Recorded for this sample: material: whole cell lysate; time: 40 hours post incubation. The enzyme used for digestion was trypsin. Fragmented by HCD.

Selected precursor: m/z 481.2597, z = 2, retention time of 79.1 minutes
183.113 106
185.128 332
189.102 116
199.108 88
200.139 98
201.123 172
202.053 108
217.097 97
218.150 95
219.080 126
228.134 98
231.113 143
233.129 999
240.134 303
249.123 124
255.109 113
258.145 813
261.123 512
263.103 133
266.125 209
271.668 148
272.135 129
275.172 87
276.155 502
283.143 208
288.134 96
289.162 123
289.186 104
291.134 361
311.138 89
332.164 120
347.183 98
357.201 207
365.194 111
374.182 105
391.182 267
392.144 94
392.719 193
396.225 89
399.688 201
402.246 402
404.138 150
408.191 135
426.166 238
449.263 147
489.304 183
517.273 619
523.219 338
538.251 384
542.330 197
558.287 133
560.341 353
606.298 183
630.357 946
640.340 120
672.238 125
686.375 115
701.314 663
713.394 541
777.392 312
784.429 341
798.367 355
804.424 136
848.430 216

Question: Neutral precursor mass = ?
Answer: 960.505 Da [(m/z − 1.00728) × 2].

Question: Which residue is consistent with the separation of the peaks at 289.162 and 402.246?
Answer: The gap is 113.084, which matches leucine or isoleucine (L/I), residue mass 113.084.

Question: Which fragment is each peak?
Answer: 289.162 is y(2) +NR, 402.246 is y(3) +I, 517.273 is y(4) +D, 630.357 is y(5) +L, 777.392 is y(6) +M(ox), 848.430 is y(7) +A, 185.128 is b(2) +LA, 332.164 is b(3) +M(ox), 272.135 is y(2)-NH3, 713.394 is y(6)-CH4SO, 784.429 is y(7)-CH4SO, 449.263 is precursor-CH4SO++

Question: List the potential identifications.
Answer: LAM(ox)LDINR
Confidence in the match: 0.99

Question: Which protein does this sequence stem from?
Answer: Exodeoxyribonuclease 7 large subunit (xseA, Q8KBF9), residues 348 to 355.

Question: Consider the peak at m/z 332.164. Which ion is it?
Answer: That peak, m/z 332.164, is b(3): the first 3 residues (LAM), charge 1+.